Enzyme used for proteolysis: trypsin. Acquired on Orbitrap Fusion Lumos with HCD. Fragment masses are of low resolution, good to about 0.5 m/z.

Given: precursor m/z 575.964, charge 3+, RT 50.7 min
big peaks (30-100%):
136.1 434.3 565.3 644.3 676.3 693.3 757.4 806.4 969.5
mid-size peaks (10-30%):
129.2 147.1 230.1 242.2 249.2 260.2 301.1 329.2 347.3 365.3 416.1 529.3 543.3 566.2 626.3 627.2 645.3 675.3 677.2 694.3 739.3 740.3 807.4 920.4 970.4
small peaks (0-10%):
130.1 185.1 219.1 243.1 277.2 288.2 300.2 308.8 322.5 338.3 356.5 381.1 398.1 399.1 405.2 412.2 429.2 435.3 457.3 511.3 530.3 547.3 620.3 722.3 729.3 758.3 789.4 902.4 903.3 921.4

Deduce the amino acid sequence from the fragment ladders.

The precursor m/z of 575.964 at charge 3+ translates to a neutral mass of 1724.870 Da.

y series, reading in from the C-terminus, initial value water plus a proton (19.018):
y1 147.1: +128.1 = K/Q
y2 260.2: +113.1 = L/I
y4 434.3: +174.1 = maybe A + C, or S + S; order not shown
y5 565.3: +131.0 = M
y6 693.3: +128.0 = K/Q
y8 969.5: +276.2 = maybe E + F, or E + M(+15.99), or L/I + Y; order not shown
From the last y ion to the whole peptide (MH+): 756.4 = a gap of unknown composition

b ladder as read from the N-terminus, with a proton (1.007) as the base:
b2 230.1: +229.1 = maybe D + N, or K/Q + T; order not shown
b3 301.1: +71.0 = A
b4 429.2: +128.1 = K/Q
b5 543.3: +114.1 = N
b6 644.3: +101.0 = T
b7 757.4: +113.1 = L/I
b8 920.4: +163.0 = Y

From b 920.4, y 693.3 and the neutral mass: 113.2 = L/I

That gives <gap 229.1>A(K/Q)NTLYL(K/Q)M<gap 174.1>L(K/Q); these steps do not settle the rest. Any L could be I.

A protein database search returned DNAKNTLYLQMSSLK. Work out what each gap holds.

229.1 = DN (calculated 229.070)
174.1 = SS (calculated 174.064)
The peptide's calculated mass is 1724.877 Da.

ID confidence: 99%
Fragment assignments: Y immonium 136.1; y1 147.1; b2 230.1; y2-H2O 242.2; y2 260.2; b3 301.1; b6++ 322.5; y3-H2O 329.2; y3 or y6++ 347.3; b4-NH3 412.2; b4 429.2; y4 434.3; y4 iso1 435.3; b5 543.3; y5 565.3; y5 iso1 566.2; b6-H2O 626.3; b6 644.3; b6 iso1 645.3; y6-H2O 675.3; y6-NH3 676.3; y6-NH3 iso1 677.2; y6 693.3; y6 iso1 694.3; b7 757.4; b7 iso1 758.3; y7-NH3 789.4; y7 or y14++ 806.4; b8-H2O 902.4; b8 920.4; b8 iso1 921.4; y8 969.5; y8 iso1 970.4